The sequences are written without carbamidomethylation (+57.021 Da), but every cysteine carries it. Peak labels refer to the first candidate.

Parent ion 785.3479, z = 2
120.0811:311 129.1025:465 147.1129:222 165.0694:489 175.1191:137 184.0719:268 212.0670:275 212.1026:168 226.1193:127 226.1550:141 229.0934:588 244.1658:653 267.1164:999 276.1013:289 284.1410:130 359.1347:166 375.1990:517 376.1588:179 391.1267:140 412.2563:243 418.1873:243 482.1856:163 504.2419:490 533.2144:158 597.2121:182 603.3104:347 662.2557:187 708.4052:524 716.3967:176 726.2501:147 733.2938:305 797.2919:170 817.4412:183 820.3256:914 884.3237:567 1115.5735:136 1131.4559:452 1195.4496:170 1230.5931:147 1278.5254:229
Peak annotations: 129.1025 y1-H2O+, 147.1129 y1+, 212.1026 b2-CH4SO+, 276.1013 b2+, 375.1990 y4+, 391.1267 b3+, 504.2419 y5+, 603.3104 y6+, 716.3967 y7+, 817.4412 y8+, 1115.5735 y11-CH4SO+, 1230.5931 y12-CH4SO+
Candidates:
#1 M[Oxidation]QDSM[Oxidation]QTLVEGGNK	near certain, 99%
Modified residues: oxidation on M1 and oxidation on M5
Monoisotopic mass: 1568.6811 Da
Observed mass: 1568.681 Da
Residues whose order the peaks leave open: M1-Q2, S4-Q6, G11-N13

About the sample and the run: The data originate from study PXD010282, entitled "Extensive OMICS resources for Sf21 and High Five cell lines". The study covers Spodoptera frugiperda and Trichoplusia ni. Recorded for this sample: strain: Sf21; material: cells; extract: tryptic peptides, high pH reversed-phase prefractionated; method: MaxQuant Andromeda peak list, HCD FTMS. Digestion enzyme: trypsin. The software merged each recognised isotope cluster into one peak at charge 1.